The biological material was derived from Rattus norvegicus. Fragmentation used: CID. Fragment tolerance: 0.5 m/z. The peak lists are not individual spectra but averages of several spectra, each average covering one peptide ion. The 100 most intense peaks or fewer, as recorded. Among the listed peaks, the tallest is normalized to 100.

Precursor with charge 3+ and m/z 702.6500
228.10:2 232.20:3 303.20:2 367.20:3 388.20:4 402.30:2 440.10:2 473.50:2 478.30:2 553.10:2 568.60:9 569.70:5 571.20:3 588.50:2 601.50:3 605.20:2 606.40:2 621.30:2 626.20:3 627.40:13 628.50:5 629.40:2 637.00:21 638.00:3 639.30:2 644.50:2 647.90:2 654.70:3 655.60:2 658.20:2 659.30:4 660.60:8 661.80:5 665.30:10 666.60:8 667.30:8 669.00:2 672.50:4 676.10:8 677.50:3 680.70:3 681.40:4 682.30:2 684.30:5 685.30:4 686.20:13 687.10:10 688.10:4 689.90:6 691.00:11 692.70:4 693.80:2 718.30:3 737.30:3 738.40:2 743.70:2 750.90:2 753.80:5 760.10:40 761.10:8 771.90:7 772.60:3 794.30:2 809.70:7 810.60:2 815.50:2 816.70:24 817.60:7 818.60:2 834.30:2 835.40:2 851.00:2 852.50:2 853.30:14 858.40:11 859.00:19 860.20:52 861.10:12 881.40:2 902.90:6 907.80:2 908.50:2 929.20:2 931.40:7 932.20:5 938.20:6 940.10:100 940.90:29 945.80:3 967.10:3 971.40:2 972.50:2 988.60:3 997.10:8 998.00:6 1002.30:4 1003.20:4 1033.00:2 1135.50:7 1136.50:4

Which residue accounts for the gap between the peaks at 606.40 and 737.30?
The distance between the peaks is 130.90, which fits the residue mass of methionine (M), 131.04.

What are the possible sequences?
LNC[+57.0215]SLFVHPWDMQMDGR
Chance of being right: 0.99

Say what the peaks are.
228.10 -> b2, 232.20 -> y2, 388.20 -> b3, 568.60 -> y9++, 606.40 -> y5, 637.00 -> y10++, 665.30 -> y16+++, 686.20 -> y11++, 737.30 -> y6, 760.10 -> y12++, 816.70 -> y13++, 860.20 -> y14++, 940.10 -> y15++, 971.40 -> b8, 972.50 -> b8 iso1, 997.10 -> y16++, 1135.50 -> y9, 1136.50 -> y9 iso1